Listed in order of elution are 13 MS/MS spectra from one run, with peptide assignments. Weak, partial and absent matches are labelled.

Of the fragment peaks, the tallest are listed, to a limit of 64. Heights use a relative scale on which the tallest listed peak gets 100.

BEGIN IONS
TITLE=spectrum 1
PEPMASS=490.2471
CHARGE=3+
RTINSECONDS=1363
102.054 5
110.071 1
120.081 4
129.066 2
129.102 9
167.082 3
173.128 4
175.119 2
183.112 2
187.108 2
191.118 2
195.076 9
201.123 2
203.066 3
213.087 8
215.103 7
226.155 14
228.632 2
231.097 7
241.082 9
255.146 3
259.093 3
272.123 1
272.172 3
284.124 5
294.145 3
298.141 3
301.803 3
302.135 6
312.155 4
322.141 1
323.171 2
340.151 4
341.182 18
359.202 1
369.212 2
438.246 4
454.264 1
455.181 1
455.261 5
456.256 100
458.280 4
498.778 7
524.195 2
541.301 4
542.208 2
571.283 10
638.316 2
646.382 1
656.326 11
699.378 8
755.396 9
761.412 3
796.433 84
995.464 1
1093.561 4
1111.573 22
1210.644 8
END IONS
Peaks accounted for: 175.12 y1+; 272.17 y2+; 359.20 y3+; 456.26 y4+; 228.63 y4++; 571.28 y5+; 699.38 y6+; 796.43 y7+; 455.26 y8++; 498.78 y9++; 1111.57 y10+; 1210.64 y11+; 259.09 b2+; 255.15 y2-NH3+; 438.25 y4-H2O+; 1093.56 y10-H2O+; 241.08 b2-H2O+; 340.15 b3-H2O+; 455.18 b4-H2O+; 542.21 b5-H2O+; 995.46 b9-H2O+; 102.05 a1+; 231.10 a2+; 173.13 int(SL-CO); 183.11 int(SL-H2O); 187.11 int(VD-CO); 201.12 int(SL); 203.07 int(DS); 213.09 int(DP); 215.10 int(VD); 226.16 int(PK); 284.12 int(VDS-H2O); 302.14 int(VDS); 341.18 int(PKD); 454.26 int(LPKD)
Assignment: EEVDSLPKDPSPR
P(correct): 99%
Competing matches: none found
Mods: none
Monoisotopic mass: 1467.7205 Da
Share of listed intensity explained: 81%
Backbone bonds with an ion: 11 of 12

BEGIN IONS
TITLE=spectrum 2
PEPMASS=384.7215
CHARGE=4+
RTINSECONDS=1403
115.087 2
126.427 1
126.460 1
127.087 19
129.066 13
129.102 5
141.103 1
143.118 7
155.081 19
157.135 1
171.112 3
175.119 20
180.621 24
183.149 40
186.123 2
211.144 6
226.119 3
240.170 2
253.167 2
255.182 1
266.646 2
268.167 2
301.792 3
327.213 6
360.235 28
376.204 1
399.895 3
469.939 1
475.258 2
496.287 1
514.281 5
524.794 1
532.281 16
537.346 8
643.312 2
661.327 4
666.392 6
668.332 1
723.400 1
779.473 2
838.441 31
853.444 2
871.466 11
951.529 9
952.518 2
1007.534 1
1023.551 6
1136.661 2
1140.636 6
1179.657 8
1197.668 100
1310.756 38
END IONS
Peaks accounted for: 175.12 y1+; 360.24 y3+; 180.62 y3++; 475.26 y4+; 532.28 y5+; 266.65 y5++; 661.33 y6+; 871.47 y8+; 514.28 y9++; 1140.64 y10+; 1197.67 y11+; 399.90 y11+++; 1310.76 y12+; 469.94 y13+++; 129.07 b2+; 226.12 b3+; 643.31 y6-H2O+; 853.44 y8-H2O+; 1179.66 y11-H2O+; 127.09 int(GP-CO); 143.12 int(IG-CO); 155.08 int(GP); 171.11 int(IG); 183.15 int(PI-CO); 186.12 int(GK); 211.14 int(PI); 268.17 int(GPI); 327.21 int(GIR); 496.29 int(RPLE); 537.35 int(PIGIR)
Assignment: AGPIGIRPLEGDGKR
P(correct): 99%
Competing matches: none found
Mods: none
Monoisotopic mass: 1534.8580 Da
Share of listed intensity explained: 83%
Backbone bonds with an ion: 11 of 14

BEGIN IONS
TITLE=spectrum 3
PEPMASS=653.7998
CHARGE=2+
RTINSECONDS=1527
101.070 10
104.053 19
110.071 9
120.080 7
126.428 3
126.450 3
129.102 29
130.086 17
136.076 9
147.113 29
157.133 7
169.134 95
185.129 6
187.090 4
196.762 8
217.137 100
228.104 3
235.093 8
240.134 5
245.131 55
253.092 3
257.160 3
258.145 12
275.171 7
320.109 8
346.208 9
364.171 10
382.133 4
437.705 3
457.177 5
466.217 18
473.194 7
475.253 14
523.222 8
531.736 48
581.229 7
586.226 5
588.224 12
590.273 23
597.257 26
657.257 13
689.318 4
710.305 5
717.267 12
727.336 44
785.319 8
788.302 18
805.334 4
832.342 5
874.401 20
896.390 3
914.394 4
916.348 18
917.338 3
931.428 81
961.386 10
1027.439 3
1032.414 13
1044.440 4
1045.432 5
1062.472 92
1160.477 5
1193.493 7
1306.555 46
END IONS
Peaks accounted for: 147.11 y1+; 275.17 y2+; 346.21 y3+; 475.25 y4+; 590.27 y5+; 727.34 y6+; 364.17 y6++; 874.40 y7+; 437.71 y7++; 931.43 y8+; 466.22 y8++; 1062.47 y9+; 531.74 y9++; 1193.49 y10+; 597.26 y10++; 245.13 b2+; 832.34 b7+; 961.39 b8+; 1032.41 b9+; 1160.48 b10+; 129.10 y1-H2O+; 130.09 y1-NH3+; 257.16 y2-H2O+; 258.15 y2-NH3+; 710.31 y6-NH3+; 914.39 y8-NH3+; 1044.44 y9-H2O+; 1045.43 y9-NH3+; 523.22 y9-NH3++; 217.14 a2+; 253.09 int(HD); 320.11 int(MMG); 382.13 int(HDE); 473.19 int(MGFH); 101.07 imm Q; 104.05 imm M; 110.07 imm H; 120.08 imm F
Assignment: LMMGFHDEAQK
P(correct): 99%
Competing matches: none found
Mods: none
Monoisotopic mass: 1305.5846 Da
Share of listed intensity explained: 71%
Backbone bonds with an ion: 10 of 10

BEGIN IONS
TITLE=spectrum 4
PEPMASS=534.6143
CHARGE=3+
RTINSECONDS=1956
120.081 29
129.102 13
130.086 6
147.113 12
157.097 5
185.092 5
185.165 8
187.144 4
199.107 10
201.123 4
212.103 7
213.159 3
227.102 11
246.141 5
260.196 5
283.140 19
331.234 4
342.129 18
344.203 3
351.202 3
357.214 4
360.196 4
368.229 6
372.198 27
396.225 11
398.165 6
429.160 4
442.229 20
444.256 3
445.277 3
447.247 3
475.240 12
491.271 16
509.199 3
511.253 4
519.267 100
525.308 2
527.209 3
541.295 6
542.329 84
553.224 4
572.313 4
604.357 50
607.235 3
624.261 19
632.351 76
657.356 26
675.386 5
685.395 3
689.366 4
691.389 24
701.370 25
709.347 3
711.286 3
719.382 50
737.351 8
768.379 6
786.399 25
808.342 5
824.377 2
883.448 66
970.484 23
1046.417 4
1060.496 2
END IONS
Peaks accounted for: 147.11 y1+; 260.20 y2+; 331.23 y3+; 445.28 y4+; 542.33 y5+; 657.36 y6+; 786.40 y7+; 883.45 y8+; 442.23 y8++; 970.48 y9+; 372.20 b3+; 519.27 b4+; 632.35 b5+; 719.38 b6+; 360.20 b6++; 1060.50 b9+; 129.10 y1-H2O+; 130.09 y1-NH3+; 525.31 y5-NH3+; 701.37 b6-H2O+; 344.20 a3+; 491.27 a4+; 604.36 a5+; 691.39 a6+; 157.10 int(SP-CO); 185.09 int(SP); 199.11 int(PE-CO); 201.12 int(IS); 212.10 int(PN); 227.10 int(PE); 283.14 int(PNA); 342.13 int(PED); 396.23 int(PNAI); 398.17 int(DPNA); 429.16 int(SPED); 553.22 int(PEDPN); 624.26 int(PEDPNA); 120.08 imm F
Assignment: RNTFISPEDPNAIK
P(correct): 99%
Competing matches: none found
Mods: none
Monoisotopic mass: 1600.8209 Da
Share of listed intensity explained: 88%
Backbone bonds with an ion: 11 of 13

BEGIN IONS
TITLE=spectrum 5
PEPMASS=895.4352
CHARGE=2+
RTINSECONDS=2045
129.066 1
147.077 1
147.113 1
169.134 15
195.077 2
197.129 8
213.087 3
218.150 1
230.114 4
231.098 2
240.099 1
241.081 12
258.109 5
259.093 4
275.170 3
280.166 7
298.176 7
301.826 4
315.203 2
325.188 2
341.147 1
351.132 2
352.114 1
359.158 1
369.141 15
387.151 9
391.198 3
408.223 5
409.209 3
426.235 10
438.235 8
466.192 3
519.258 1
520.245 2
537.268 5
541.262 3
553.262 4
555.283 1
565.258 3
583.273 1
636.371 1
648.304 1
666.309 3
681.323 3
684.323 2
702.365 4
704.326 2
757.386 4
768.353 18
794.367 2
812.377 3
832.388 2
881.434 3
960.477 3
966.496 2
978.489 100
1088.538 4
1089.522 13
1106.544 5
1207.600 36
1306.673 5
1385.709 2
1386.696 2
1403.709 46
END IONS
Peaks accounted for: 147.11 y1+; 218.15 y2+; 275.17 y3+; 438.24 y4+; 553.26 y5+; 681.32 y6+; 768.35 y7+; 881.43 y8+; 978.49 y9+; 1106.54 y10+; 1207.60 y11+; 1306.67 y12+; 1403.71 y13+; 702.37 y13++; 259.09 b2+; 387.15 b3+; 583.27 b5+; 684.32 b6+; 812.38 b7+; 960.48 y9-H2O+; 1088.54 y10-H2O+; 1089.52 y10-NH3+; 1385.71 y13-H2O+; 1386.70 y13-NH3+; 757.39 y14-H2O++; 241.08 b2-H2O+; 369.14 b3-H2O+; 466.19 b4-H2O+; 565.26 b5-H2O+; 666.31 b6-H2O+; 794.37 b7-H2O+; 231.10 a2+; 359.16 a3+; 129.07 int(GA); 169.13 int(PV-CO); 197.13 int(PV); 230.11 int(TQ); 240.10 int(EQ-H2O); 258.11 int(EQ); 280.17 int(PVT-H2O); 298.18 int(PVT); 325.19 int(QPV); 426.24 int(QPVT); 541.26 int(PISQD); 636.37 int(PVTQPI); 704.33 int(PISQDY)
Assignment: EEQPVTQPISQDYGAK
P(correct): 99%
Competing matches: none found
Mods: none
Monoisotopic mass: 1788.8530 Da
Share of listed intensity explained: 90%
Backbone bonds with an ion: 14 of 15

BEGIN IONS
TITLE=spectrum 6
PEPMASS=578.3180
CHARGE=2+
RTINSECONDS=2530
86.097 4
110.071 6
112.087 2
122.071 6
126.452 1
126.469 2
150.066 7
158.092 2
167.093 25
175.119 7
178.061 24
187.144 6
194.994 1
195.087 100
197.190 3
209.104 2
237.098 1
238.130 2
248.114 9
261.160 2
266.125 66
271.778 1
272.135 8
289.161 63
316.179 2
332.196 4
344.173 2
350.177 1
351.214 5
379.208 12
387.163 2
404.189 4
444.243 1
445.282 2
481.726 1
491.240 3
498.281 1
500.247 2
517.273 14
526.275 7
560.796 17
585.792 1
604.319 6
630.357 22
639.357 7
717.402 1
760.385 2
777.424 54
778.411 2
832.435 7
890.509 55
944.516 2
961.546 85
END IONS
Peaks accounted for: 175.12 y1+; 289.16 y2+; 404.19 y3+; 517.27 y4+; 630.36 y5+; 777.42 y6+; 890.51 y7+; 961.55 y8+; 195.09 b2+; 266.13 b3+; 379.21 b4+; 526.28 b5+; 639.36 b6+; 158.09 y1-NH3+; 272.14 y2-NH3+; 387.16 y3-NH3+; 500.25 y4-NH3+; 944.52 y8-NH3+; 248.11 b3-H2O+; 167.09 a2+; 238.13 a3+; 351.21 a4+; 498.28 a5+; 209.10 int(HA); 261.16 int(LF); 332.20 int(ALF); 445.28 int(ALFL); 86.10 imm L/I; 110.07 imm H; 112.09 imm R-NH3
Assignment: GHALFLLDNR
P(correct): 99%
Competing matches: none found
Mods: none
Monoisotopic mass: 1154.6196 Da
Share of listed intensity explained: 86%
Backbone bonds with an ion: 8 of 9

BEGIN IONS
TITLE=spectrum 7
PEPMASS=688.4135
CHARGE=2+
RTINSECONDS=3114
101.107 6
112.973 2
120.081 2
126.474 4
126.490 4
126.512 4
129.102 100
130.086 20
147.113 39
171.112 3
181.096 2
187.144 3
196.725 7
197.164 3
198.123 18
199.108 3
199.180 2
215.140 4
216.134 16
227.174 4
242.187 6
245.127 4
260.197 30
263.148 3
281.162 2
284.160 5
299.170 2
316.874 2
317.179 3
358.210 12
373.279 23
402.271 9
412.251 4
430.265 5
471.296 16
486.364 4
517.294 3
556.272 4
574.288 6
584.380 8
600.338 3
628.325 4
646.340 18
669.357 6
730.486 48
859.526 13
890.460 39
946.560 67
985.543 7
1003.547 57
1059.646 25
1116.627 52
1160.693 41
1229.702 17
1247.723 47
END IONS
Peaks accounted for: 147.11 y1+; 260.20 y2+; 373.28 y3+; 486.36 y4+; 730.49 y6+; 859.53 y7+; 946.56 y8+; 1059.65 y9+; 1160.69 y10+; 1247.72 y11+; 216.13 b2+; 317.18 b3+; 430.27 b4+; 517.29 b5+; 646.34 b6+; 890.46 b8+; 1003.55 b9+; 1116.63 b10+; 1229.70 b11+; 129.10 y1-H2O+; 130.09 y1-NH3+; 242.19 y2-H2O+; 198.12 b2-H2O+; 199.11 b2-NH3+; 299.17 b3-H2O+; 412.25 b4-H2O+; 628.33 b6-H2O+; 985.54 b9-H2O+; 101.11 a1+; 402.27 a4+; 187.14 int(TI-CO); 199.18 int(IL-CO); 215.14 int(TI); 227.17 int(IL); 245.13 int(PF); 358.21 int(PFI); 471.30 int(PFIL); 584.38 int(PFILI); 120.08 imm F
Assignment: KSTISEPFILIK
P(correct): 99%
Competing matches: none found
Mods: none
Monoisotopic mass: 1374.8123 Da
Share of listed intensity explained: 93%
Backbone bonds with an ion: 10 of 11

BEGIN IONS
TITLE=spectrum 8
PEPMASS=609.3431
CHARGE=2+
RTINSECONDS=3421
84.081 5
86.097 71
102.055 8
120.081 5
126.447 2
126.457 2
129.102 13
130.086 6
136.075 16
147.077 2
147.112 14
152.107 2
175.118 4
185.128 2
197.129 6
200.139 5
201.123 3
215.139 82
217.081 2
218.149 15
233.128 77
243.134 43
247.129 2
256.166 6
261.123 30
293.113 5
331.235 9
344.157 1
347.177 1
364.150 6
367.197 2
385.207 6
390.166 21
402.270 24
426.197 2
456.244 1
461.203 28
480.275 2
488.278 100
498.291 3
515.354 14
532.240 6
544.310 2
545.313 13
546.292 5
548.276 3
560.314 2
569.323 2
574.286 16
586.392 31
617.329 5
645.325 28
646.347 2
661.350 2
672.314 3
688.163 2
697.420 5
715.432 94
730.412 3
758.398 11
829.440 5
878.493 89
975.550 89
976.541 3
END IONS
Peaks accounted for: 147.11 y1+; 218.15 y2+; 331.24 y3+; 402.27 y4+; 515.35 y5+; 586.39 y6+; 715.43 y7+; 878.49 y8+; 975.55 y9+; 488.28 y9++; 243.13 b2+; 129.10 y1-H2O+; 130.09 y1-NH3+; 200.14 y2-H2O+; 201.12 y2-NH3+; 697.42 y7-H2O+; 215.14 a2+; 185.13 int(AI); 233.13 int(PY-CO); 256.17 int(AIA); 261.12 int(PY); 293.11 int(YE); 364.15 int(YEA); 385.21 int(EAIA); 390.17 int(EPY); 461.20 int(PYEA); 574.29 int(PYEAI); 645.33 int(PYEAIA); 84.08 imm K-NH3; 86.10 imm L/I; 102.06 imm E; 136.08 imm Y
Assignment: LEPYEAIALAK
P(correct): 99%
Competing matches: none found
Mods: none
Monoisotopic mass: 1216.6703 Da
Share of listed intensity explained: 90%
Backbone bonds with an ion: 9 of 10

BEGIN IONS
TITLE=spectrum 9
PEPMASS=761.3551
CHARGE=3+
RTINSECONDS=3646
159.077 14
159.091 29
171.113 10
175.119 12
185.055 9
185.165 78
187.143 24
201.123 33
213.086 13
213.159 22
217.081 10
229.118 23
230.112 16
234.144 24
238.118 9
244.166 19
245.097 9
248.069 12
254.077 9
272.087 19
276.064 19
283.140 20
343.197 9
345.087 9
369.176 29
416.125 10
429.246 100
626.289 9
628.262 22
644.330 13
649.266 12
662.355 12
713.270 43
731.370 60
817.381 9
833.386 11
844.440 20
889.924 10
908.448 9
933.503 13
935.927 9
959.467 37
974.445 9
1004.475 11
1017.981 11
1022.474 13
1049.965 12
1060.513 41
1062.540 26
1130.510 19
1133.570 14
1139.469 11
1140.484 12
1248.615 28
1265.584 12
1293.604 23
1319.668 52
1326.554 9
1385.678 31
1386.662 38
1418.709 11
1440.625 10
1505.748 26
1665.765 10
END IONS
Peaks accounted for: 429.25 y4+; 644.33 y6+; 731.37 y7+; 844.44 y8+; 959.47 y9+; 1060.51 y10+; 1385.68 y13+; 817.38 y15-H2O++; 713.27 int(PMAM(+15.99)EH)
Assignment: (+42.01)-AAPMAM(+15.99)EHPDLTDLSNTPGQK
P(correct): 50%
Competing matches: (+42.01)-AAPM(+15.99)AMEHPDLTDLSNTPGQK (confidence 40%)
The doubt is over which residue is modified.

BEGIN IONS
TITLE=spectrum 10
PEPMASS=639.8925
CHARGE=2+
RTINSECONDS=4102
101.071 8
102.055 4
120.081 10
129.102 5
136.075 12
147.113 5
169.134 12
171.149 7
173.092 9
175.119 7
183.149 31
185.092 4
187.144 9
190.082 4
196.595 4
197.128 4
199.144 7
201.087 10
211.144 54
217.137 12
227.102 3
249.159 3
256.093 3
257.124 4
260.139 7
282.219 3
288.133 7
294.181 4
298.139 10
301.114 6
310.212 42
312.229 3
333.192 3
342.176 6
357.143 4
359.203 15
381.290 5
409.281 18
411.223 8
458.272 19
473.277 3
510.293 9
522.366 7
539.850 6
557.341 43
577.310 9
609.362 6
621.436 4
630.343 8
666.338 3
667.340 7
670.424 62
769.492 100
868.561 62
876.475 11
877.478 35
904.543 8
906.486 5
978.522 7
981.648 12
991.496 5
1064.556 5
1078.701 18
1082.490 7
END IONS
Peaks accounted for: 175.12 y1+; 359.20 y3+; 458.27 y4+; 557.34 y5+; 670.42 y6+; 769.49 y7+; 868.56 y8+; 981.65 y9+; 1078.70 y10+; 539.85 y10++; 201.09 b2+; 298.14 b3+; 411.22 b4+; 510.29 b5+; 609.36 b6+; 342.18 y3-NH3+; 173.09 a2+; 169.13 int(VP-CO); 171.15 int(VV-CO); 183.15 int(PL-CO); 185.09 int(PS); 197.13 int(VP); 199.14 int(VV); 211.14 int(PL); 227.10 int(EP); 310.21 int(PLV); 312.23 int(LVV); 409.28 int(PLVV); 522.37 int(PLVVI); 621.44 int(PLVVIV); 102.06 imm E
Assignment: AEPLVVIVVPSR
P(correct): 99%
Competing matches: none found
Mods: none
Monoisotopic mass: 1277.7707 Da
Share of listed intensity explained: 72%
Backbone bonds with an ion: 9 of 11

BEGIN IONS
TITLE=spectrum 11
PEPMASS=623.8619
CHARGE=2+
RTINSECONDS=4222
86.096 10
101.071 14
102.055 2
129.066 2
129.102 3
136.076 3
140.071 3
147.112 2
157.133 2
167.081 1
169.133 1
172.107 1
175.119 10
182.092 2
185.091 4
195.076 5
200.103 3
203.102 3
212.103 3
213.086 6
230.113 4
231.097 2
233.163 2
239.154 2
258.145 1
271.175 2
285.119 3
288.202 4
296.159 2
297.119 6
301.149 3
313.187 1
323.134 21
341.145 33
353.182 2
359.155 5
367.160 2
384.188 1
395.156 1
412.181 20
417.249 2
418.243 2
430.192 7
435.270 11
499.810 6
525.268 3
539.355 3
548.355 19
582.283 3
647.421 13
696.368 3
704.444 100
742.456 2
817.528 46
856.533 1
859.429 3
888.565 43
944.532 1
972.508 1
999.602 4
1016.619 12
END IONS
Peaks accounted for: 175.12 y1+; 288.20 y2+; 435.27 y3+; 548.36 y4+; 647.42 y5+; 704.44 y6+; 817.53 y7+; 888.57 y8+; 1016.62 y9+; 231.10 b2+; 359.16 b3+; 430.19 b4+; 271.18 y2-NH3+; 418.24 y3-NH3+; 999.60 y9-NH3+; 213.09 b2-H2O+; 341.15 b3-H2O+; 412.18 b4-H2O+; 525.27 b5-H2O+; 582.28 b6-H2O+; 102.06 a1+; 203.10 a2+; 172.11 int(QA-CO); 200.10 int(QA); 212.10 int(TQ-H2O); 230.11 int(TQ); 301.15 int(TQA); 313.19 int(QAL); 417.25 int(GVLF); 86.10 imm L/I; 101.07 imm Q
Assignment: ETQALGVLFIR
P(correct): 99%
Competing matches: none found
Mods: none
Monoisotopic mass: 1245.7081 Da
Share of listed intensity explained: 81%
Backbone bonds with an ion: 9 of 10

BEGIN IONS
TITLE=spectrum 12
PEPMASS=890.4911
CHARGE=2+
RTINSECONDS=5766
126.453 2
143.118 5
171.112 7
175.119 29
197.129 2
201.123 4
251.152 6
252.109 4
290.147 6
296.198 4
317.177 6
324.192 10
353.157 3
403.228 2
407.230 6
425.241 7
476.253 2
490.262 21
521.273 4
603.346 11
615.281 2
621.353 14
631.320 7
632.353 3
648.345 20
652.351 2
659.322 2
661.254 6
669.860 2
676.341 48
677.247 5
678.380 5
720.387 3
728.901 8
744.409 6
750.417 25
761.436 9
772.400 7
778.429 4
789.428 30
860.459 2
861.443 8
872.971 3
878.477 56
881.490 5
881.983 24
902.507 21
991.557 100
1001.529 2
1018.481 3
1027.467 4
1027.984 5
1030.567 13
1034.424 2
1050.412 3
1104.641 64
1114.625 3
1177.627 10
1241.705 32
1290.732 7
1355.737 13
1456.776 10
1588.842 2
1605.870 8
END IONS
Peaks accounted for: 175.12 y1+; 290.15 y2+; 403.23 y3+; 490.26 y4+; 603.35 y5+; 750.42 y6+; 878.48 y7+; 991.56 y8+; 1104.64 y9+; 1241.71 y10+; 621.35 y10++; 1355.74 y11+; 678.38 y11++; 1456.78 y12+; 728.90 y12++; 778.43 y13++; 324.19 b3+; 425.24 b4+; 676.34 b6+; 789.43 b7+; 902.51 b8+; 1030.57 b9+; 1177.63 b10+; 1290.73 b11+; 1605.87 b14+; 860.46 y7-H2O+; 861.44 y7-NH3+; 669.86 y11-NH3++; 720.39 y12-NH3++; 407.23 b4-H2O+; 521.27 b5-H2O+; 659.32 b6-NH3+; 772.40 b7-NH3+; 1588.84 b14-NH3+; 197.13 a2+; 296.20 a3+; 648.35 a6+; 761.44 a7+; 881.49 precursor-H2O++; 881.98 precursor-NH3++; 201.12 int(VT); 251.15 int(HL); 252.11 int(NH); 353.16 int(TNH); 476.25 int(QFLS)
Assignment: (-17.03)-QIVTNHLIQFLSLDR
P(correct): 99%
Competing matches: none found
Mods: cyclisation to pyroglutamate on the N-terminus
Monoisotopic mass: 1778.9679 Da
Share of listed intensity explained: 90%
Backbone bonds with an ion: 13 of 14

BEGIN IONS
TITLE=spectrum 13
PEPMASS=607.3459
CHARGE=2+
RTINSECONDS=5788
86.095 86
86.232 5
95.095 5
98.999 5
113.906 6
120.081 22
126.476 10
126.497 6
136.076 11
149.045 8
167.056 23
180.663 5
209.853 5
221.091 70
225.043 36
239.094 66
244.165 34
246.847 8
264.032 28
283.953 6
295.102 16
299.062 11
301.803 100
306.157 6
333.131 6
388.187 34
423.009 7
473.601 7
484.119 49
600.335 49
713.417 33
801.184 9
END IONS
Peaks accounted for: 244.17 y2+; 600.34 y6+; 713.42 y7+; 388.19 b3+; 86.10 imm L/I; 136.08 imm Y
Assignment: (-17.03)-QYLLLGGLEPK
P(correct): 90%
Competing matches: none found
Mods: cyclisation to pyroglutamate on the N-terminus
Monoisotopic mass: 1212.6754 Da
Share of listed intensity explained: 32%
Backbone bonds with an ion: 4 of 10

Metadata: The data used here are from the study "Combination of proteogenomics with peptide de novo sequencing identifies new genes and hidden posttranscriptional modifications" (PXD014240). The sample under study is from Sordaria macrospora. Digestion was done with trypsin.